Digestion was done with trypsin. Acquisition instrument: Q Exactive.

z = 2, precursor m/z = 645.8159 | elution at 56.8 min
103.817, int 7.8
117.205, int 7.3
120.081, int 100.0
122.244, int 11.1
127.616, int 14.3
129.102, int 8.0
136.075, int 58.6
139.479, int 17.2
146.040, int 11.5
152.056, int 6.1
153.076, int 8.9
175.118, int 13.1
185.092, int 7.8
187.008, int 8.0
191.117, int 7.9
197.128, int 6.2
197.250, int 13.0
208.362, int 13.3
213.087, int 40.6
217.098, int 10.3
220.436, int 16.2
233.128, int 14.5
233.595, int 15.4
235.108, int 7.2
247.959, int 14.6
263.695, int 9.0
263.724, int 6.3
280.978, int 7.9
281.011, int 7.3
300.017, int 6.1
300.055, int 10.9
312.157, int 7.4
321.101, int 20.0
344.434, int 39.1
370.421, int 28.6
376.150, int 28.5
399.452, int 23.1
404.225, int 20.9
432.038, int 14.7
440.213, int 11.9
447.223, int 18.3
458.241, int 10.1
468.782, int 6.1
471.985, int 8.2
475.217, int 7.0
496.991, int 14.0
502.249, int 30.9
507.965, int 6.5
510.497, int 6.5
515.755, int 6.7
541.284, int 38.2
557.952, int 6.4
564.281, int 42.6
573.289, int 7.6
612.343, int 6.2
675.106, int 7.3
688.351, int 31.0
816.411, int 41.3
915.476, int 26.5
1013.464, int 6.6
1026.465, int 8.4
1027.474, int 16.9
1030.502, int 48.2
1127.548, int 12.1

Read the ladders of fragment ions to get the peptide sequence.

The uncharged mass of the precursor at m/z 645.8159 (2+) is 1289.617 Da.

y series read C-terminus first; origin at water plus a proton (19.018):
y1 175.118: +156.100 = R
y3 404.225: +229.107 = possibly Q + T
y4 541.284: +137.059 = H
y5 688.351: +147.067 = F
y6 816.411: +128.060 = Q
y7 915.476: +99.065 = V
y8 1030.502: +115.026 = D
y9 1127.548: +97.046 = P
Step from the last y ion to MH+: 163.08 = Y

b ions read from the N-terminal end; the starting point is a proton (1.007):
b(n) 376.150: +375.143 = an unresolved gap
b(n) 475.217: +99.067 = V

Sequence with mass gaps: YPDVQFH[229.107 Da]R.

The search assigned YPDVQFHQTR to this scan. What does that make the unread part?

229.107 = QT (calculated 229.106)
Peptide mass: 1289.615 Da (calculated).

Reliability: 99%
Peak labels: 120.08 is immonium F; 136.08 is immonium Y; 175.12 is y1; 185.09 is internal PD-28; 213.09 is internal PD; 233.13 is a2; 312.16 is internal PDV; 376.15 is b3; 404.23 is y3; 440.21 is internal PDVQ; 447.22 is a4; 458.24 is y7^2; 475.22 is b4; 515.76 is y8^2; 541.28 is y4; 564.28 is y9^2; 688.35 is y5; 816.41 is y6; 915.48 is y7; 1030.50 is y8; 1127.55 is y9